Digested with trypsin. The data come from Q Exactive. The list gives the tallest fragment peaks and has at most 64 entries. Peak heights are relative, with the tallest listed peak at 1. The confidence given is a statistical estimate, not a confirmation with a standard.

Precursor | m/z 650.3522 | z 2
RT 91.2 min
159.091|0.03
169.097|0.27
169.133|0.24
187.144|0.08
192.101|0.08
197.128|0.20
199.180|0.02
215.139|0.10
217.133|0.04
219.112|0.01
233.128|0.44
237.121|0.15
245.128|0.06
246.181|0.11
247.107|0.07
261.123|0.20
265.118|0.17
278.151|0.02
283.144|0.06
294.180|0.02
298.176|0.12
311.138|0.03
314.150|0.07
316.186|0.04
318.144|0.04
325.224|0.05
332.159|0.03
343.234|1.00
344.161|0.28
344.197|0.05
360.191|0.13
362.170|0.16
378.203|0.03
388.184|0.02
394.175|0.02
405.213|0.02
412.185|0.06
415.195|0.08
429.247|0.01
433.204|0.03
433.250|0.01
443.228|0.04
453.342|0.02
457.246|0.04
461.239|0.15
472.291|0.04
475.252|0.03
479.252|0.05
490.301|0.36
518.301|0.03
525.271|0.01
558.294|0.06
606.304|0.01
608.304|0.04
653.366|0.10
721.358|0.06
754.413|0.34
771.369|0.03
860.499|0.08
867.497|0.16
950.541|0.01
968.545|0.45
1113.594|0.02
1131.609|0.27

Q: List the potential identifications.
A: APYTLTYFPVK 99%

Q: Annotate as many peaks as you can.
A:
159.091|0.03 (unknown)
169.097|0.27 (b2+)
169.133|0.24 (int. PV-CO)
187.144|0.08 (int. TL-CO)
192.101|0.08 (unknown)
197.128|0.20 (int. PV)
199.180|0.02 (unknown)
215.139|0.10 (int. TL)
217.133|0.04 (int. FP-CO)
219.112|0.01 (unknown)
233.128|0.44 (int. PY-CO)
237.121|0.15 (int. YT-CO)
245.128|0.06 (int. FP)
246.181|0.11 (y2+)
247.107|0.07 (int. YT-H2O)
261.123|0.20 (int. PY)
265.118|0.17 (int. YT)
278.151|0.02 (unknown)
283.144|0.06 (int. YF-CO)
294.180|0.02 (unknown)
298.176|0.12 (int. TLT-H2O)
311.138|0.03 (int. YF)
314.150|0.07 (b3-H2O+)
316.186|0.04 (int. TLT)
318.144|0.04 (unknown)
325.224|0.05 (y3-H2O+)
332.159|0.03 (b3+)
343.234|1.00 (y3+)
344.161|0.28 (int. PYT-H2O)
344.197|0.05 (int. FPV)
360.191|0.13 (int. YTL-H2O)
362.170|0.16 (int. PYT)
378.203|0.03 (int. YTL)
388.184|0.02 (unknown)
394.175|0.02 (int. TYF-H2O)
405.213|0.02 (a4+)
412.185|0.06 (int. TYF)
415.195|0.08 (b4-H2O+)
429.247|0.01 (unknown)
433.204|0.03 (b4+)
433.250|0.01 (unknown)
443.228|0.04 (unknown)
453.342|0.02 (unknown)
457.246|0.04 (unknown)
461.239|0.15 (unknown)
472.291|0.04 (y4-H2O+)
475.252|0.03 (int. PYTL)
479.252|0.05 (int. YTLT)
490.301|0.36 (y4+)
518.301|0.03 (unknown)
525.271|0.01 (int. LTYF)
558.294|0.06 (unknown)
606.304|0.01 (unknown)
608.304|0.04 (unknown)
653.366|0.10 (y5+)
721.358|0.06 (unknown)
754.413|0.34 (y6+)
771.369|0.03 (unknown)
860.499|0.08 (unknown)
867.497|0.16 (y7+)
950.541|0.01 (y8-H2O+)
968.545|0.45 (y8+)
1113.594|0.02 (y9-H2O+)
1131.609|0.27 (y9+)

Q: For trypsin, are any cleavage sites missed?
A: None present.